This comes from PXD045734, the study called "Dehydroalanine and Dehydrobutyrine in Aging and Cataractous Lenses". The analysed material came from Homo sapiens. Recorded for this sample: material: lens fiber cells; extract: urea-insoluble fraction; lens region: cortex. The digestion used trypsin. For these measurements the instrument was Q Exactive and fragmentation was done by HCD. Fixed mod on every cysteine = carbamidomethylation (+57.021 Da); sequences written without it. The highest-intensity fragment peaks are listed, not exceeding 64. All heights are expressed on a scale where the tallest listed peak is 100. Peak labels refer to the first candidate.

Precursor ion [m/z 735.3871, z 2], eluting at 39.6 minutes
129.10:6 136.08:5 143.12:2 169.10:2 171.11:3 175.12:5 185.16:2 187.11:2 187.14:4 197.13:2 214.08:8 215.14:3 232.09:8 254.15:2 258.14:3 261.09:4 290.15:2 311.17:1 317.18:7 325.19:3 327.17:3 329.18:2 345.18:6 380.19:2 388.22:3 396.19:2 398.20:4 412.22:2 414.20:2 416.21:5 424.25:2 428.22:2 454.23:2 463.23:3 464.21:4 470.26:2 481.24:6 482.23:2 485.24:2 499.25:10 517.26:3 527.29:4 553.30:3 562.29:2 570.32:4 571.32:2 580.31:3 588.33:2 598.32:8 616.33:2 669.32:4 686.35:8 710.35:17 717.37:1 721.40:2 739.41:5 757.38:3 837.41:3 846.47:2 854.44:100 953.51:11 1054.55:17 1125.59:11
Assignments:
290.15: y2
686.35: y6
757.38: y7
854.44: y8
953.51: y9
1054.55: y10
1125.59: y11
232.09: b3
345.18: b4
416.21: b5
517.26: b6
616.33: b7
669.32: y6-NH3
837.41: y8-NH3
214.08: b3-H2O
327.17: b4-H2O
398.20: b5-H2O
499.25: b6-H2O
598.32: b7-H2O
317.18: a4
588.33: a7
143.12: int GL-CO
169.10: int PA
171.11: int GL
197.13: int VP
258.14: int SGL
329.18: int SGLA
Leading candidate: SSGLATVPAPGLERD [firm, 99%]
Modified residues: none
Mass error: +5.1 ppm
Cleavages seen: 8 of 14
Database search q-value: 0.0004
Protein's organism: Homo sapiens
Neutral mass: 1468.760 Da
Cleavage: one end was not made by the enzyme